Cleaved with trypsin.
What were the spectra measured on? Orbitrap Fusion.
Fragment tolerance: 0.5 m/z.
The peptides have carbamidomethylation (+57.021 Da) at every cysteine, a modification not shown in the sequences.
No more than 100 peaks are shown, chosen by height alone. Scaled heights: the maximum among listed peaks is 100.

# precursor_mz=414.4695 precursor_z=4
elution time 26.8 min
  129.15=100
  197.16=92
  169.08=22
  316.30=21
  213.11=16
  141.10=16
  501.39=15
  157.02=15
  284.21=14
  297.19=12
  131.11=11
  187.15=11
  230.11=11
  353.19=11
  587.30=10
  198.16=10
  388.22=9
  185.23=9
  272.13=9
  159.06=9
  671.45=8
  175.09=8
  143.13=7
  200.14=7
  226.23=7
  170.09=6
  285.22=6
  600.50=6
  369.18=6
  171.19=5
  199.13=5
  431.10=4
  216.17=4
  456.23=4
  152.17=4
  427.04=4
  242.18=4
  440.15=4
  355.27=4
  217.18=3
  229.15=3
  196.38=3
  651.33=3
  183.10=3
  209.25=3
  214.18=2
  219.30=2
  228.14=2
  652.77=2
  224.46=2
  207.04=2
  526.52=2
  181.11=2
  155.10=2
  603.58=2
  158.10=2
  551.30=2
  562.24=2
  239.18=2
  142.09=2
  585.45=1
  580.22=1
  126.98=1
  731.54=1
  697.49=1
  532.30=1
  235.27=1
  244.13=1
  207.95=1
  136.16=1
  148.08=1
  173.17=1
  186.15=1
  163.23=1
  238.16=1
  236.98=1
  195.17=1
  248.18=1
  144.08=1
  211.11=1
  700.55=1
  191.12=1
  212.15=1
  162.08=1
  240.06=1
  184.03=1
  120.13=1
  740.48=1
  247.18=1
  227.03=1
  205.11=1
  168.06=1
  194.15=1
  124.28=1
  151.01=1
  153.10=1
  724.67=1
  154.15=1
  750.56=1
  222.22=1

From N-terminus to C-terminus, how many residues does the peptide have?
It has 14 residues.

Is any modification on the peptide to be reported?
No reportable modification.

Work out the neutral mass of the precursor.
1653.849 Da, the result of (m/z minus 1.00728) times 4.

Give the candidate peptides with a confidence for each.
RQAVVVFDHAYHGR, confident

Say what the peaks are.
a1 129.15, y1-H2O 157.02, y3++ 185.23, y1 175.09, y3 369.18

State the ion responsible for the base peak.
Ion: a1. m/z: 129.15. Corresponds to the first residue (R), charge 1+, minus CO.

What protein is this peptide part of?
4-aminobutyrate aminotransferase (gabT, I7FWM6), residues 150 to 163.

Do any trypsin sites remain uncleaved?
missed=1; after R1.